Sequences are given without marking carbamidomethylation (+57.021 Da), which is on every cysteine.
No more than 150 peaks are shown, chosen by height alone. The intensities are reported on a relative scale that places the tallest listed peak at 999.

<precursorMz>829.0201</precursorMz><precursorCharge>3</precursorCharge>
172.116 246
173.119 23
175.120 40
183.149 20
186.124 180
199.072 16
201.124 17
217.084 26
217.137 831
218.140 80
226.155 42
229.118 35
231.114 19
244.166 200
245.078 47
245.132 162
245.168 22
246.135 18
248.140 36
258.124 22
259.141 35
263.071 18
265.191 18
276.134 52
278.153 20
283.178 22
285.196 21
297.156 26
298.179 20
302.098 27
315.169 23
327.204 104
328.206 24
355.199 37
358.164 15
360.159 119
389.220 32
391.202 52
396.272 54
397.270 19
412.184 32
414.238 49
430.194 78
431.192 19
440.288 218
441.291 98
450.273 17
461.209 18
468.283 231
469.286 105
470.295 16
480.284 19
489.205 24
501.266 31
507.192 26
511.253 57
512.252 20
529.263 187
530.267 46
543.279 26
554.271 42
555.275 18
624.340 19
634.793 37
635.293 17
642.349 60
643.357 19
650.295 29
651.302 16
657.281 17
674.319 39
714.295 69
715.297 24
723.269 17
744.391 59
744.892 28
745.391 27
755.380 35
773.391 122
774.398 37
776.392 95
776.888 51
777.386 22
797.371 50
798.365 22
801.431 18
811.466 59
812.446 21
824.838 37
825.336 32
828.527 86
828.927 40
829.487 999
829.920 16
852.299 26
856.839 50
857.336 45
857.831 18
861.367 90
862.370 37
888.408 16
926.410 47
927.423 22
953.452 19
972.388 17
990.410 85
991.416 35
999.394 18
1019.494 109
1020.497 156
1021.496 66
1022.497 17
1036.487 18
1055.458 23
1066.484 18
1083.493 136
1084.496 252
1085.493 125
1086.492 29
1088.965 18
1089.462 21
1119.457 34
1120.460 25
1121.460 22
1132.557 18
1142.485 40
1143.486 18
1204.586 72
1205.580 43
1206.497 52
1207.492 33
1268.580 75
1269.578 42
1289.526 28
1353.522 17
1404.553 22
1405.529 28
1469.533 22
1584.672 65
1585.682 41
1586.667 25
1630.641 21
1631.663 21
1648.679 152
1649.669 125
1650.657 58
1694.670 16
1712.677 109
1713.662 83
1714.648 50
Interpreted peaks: y2 244.166, y3 391.202, y4 554.271, y5 714.295, y6 861.367, y6^2 431.192, y7 990.410, y8 1119.457, y9 1206.497, y10 1353.522, y13 1712.677, y13^2 856.839, b2 245.132, b3 360.159, b4 489.205, b6 674.319, b7 773.391, y2-H2O 226.155, y3-CH4SO 327.204, y5-CH4SO 650.295, y6-CH4SO 797.371, y7-CH4SO 926.410, y7-H2O 972.388, y8-CH4SO 1055.458, y9-CH4SO 1142.485, y10-CH4SO 1289.526, y11-CH4SO 1404.553, y13-CH4SO 1648.679, y13-H2O 1694.670, y13-CH4SO^2 824.838, b7-H2O 755.380, a2 217.137, a4 461.209, a7 745.391, internal-EGK-H2O 297.156, internal-DEG 302.098, internal-EGK 315.169, internal-LDE 358.164, internal-EGKV 414.238, internal-DEGK 430.194, internal-PFDM(ox) 507.192, internal-PFDM(ox)SE 723.269, a2+i 218.140, y2+i 245.168, b2+i 246.135, y3-CH4SO+i 328.206, y4+i 555.275, y5-CH4SO+i 651.302, y5+i 715.297, b7+i 774.398, y13-CH4SO^2+i 825.336, y13^2+i 857.336, y13^2+2i 857.831, y6+i 862.370, y7+i 991.416, y8+i 1120.460, y8+2i 1121.460, y9-CH4SO+i 1143.486, y9+i 1207.492, y13-CH4SO+i 1649.669
Proposed peptide: MLDEGKVPFDM(ox)SEEFCYM(ox)PK
Reliability: 0.99
Mods: oxidation on M11 and oxidation on M18; Theoretical neutral mass: 2484.0357 Da; Error: +1.1 ppm; Matched intensity: 40%; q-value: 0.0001; Observed mass: 2484.038 Da; Residues the ladder does not order: M1-L2, G5-K6, P8-D10, P19-K20

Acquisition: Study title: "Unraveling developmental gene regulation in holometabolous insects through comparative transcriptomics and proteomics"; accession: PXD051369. The sample was obtained from Bombyx mori. The sample: material: whole animal; time: pupa, day 3 post-pupation; stage: pupa. Digest: trypsin. Fragment spectra were generated by HCD and measured on Orbitrap Exploris 480.